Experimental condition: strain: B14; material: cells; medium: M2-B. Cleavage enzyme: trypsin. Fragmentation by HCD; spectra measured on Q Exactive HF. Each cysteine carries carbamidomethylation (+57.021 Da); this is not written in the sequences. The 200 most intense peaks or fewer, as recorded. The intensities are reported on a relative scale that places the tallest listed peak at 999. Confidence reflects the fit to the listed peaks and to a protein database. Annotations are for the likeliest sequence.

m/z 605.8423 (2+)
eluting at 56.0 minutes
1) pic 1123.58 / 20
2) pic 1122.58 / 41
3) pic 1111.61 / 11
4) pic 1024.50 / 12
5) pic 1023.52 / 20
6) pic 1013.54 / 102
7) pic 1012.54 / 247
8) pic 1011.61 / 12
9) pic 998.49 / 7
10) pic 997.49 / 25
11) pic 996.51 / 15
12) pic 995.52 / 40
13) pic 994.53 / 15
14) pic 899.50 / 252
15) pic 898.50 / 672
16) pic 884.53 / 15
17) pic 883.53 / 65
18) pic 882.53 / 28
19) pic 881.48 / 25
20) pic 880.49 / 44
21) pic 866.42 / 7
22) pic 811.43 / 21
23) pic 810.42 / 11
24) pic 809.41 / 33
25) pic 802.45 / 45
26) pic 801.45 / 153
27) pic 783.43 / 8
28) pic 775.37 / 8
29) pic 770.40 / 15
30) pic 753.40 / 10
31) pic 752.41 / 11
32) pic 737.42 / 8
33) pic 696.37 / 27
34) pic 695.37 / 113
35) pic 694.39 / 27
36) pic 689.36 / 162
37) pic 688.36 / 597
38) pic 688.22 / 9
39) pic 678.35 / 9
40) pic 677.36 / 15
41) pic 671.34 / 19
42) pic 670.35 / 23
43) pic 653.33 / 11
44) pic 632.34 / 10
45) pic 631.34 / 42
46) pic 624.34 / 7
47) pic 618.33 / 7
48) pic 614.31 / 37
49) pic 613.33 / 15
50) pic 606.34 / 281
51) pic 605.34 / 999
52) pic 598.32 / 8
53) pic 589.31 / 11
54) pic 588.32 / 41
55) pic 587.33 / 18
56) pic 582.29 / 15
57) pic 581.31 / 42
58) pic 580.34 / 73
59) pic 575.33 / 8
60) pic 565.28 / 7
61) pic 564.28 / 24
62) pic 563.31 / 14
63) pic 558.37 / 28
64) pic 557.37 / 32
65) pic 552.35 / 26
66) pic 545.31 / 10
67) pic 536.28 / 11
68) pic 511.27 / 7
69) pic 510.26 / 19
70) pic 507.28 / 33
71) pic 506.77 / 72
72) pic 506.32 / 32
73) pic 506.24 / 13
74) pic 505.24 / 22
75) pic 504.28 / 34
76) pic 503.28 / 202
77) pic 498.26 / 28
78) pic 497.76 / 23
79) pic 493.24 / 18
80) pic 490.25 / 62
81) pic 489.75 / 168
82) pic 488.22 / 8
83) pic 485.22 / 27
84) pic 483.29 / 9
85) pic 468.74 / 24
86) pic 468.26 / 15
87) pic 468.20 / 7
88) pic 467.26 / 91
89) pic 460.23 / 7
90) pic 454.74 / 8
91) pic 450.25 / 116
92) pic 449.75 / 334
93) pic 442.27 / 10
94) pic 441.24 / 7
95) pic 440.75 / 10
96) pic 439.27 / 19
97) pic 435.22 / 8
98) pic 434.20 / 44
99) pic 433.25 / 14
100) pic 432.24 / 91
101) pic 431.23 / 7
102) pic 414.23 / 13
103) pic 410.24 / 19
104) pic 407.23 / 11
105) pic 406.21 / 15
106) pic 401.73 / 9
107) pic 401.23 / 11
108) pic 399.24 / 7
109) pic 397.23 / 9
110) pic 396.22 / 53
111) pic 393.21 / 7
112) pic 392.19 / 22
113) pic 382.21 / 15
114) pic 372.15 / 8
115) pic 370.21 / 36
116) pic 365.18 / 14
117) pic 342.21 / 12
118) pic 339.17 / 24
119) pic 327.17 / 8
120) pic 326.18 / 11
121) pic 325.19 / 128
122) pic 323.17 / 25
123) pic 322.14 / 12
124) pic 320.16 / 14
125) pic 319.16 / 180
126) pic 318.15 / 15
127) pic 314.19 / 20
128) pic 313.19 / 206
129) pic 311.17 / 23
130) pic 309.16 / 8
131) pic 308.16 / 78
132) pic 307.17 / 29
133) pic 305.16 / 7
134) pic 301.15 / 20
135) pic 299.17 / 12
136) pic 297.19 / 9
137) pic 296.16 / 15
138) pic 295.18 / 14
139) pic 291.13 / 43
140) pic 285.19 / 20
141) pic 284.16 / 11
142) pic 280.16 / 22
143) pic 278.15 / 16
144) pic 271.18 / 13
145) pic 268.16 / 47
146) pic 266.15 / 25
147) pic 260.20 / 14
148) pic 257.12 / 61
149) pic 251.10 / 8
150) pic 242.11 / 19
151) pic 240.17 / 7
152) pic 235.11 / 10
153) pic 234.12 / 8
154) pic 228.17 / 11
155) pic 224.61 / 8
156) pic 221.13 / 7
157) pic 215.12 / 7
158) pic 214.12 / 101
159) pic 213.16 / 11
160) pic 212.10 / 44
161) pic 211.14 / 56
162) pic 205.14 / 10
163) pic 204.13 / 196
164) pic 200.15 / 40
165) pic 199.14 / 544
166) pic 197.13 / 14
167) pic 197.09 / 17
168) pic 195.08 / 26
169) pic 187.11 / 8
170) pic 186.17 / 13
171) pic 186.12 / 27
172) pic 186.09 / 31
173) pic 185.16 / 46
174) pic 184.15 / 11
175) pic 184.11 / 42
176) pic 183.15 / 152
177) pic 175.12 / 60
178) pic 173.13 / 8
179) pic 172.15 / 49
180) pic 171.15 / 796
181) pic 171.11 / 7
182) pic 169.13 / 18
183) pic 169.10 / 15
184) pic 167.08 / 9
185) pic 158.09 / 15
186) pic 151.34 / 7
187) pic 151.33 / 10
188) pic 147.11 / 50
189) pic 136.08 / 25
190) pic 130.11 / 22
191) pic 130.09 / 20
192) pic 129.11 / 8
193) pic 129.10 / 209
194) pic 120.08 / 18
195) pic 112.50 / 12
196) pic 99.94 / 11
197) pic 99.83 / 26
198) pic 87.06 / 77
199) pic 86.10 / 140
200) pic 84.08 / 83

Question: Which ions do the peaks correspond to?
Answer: 147.11 = y1, 204.13 = y2, 319.16 = y3, 432.24 = y4, 503.28 = y5, 631.34 = y6, 688.36 = y7, 801.45 = y8, 401.23 = y8++, 898.50 = y9, 449.75 = y9++, 1012.54 = y10, 506.77 = y10++, 1111.61 = y11, 199.14 = b2, 313.19 = b3, 410.24 = b4, 580.34 = b6, 129.10 = y1-H2O, 130.09 = y1-NH3, 186.12 = y2-H2O, 187.11 = y2-NH3, 301.15 = y3-H2O, 414.23 = y4-H2O, 613.33 = y6-H2O, 614.31 = y6-NH3, 670.35 = y7-H2O, 671.34 = y7-NH3, 783.43 = y8-H2O, 880.49 = y9-H2O, 881.48 = y9-NH3, 440.75 = y9-H2O++, 441.24 = y9-NH3++, 994.53 = y10-H2O, 995.52 = y10-NH3, 498.26 = y10-NH3++, 295.18 = b3-H2O, 296.16 = b3-NH3, 393.21 = b4-NH3, 171.15 = a2, 285.19 = a3, 552.35 = a6, 158.09 = int. GQ-CO, 183.15 = int. PI-CO, 184.11 = int. NP-CO, 186.09 = int. GQ, 211.14 = int. PI, 212.10 = int. NP, 214.12 = int. VN, 257.12 = int. GQA, 268.16 = int. PIG, 299.17 = int. IGQ, 311.17 = int. VNP, 325.19 = int. NPI, 370.21 = int. IGQA, 382.21 = int. NPIG, 396.22 = int. PIGQ, 467.26 = int. PIGQA, 84.08 = K-NH3 immonium, 86.10 = L/I immonium, 87.06 = N immonium, 130.11 = y1-H2O M+1, 172.15 = a2 M+1, 184.15 = int. PI-CO M+1, 200.15 = b2 M+1, 205.14 = y2 M+1, 215.12 = int. VN M+1, 314.19 = b3 M+1, 320.16 = y3 M+1, 397.23 = int. PIGQ M+1, 401.73 = y8++ M+1, 433.25 = y4 M+1, 450.25 = y9++ M+1, 468.26 = int. PIGQA M+1, 504.28 = y5 M+1, 507.28 = y10++ M+1, 689.36 = y7 M+1, 802.45 = y8 M+1, 899.50 = y9 M+1, 1013.54 = y10 M+1

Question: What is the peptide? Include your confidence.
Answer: VVNPIGQAIDGK (almost certain)

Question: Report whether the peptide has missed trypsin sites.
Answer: No, none.

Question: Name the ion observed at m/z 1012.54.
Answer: The m/z 1012.54 peak is y10, meaning the last 10 residues (NPIGQAIDGK), charge 1+.

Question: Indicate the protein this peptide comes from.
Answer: ATP synthase subunit alpha (atpA_1, D8DY97), residues 32 to 43.

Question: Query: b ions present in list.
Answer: b2, b3, b4 and b6.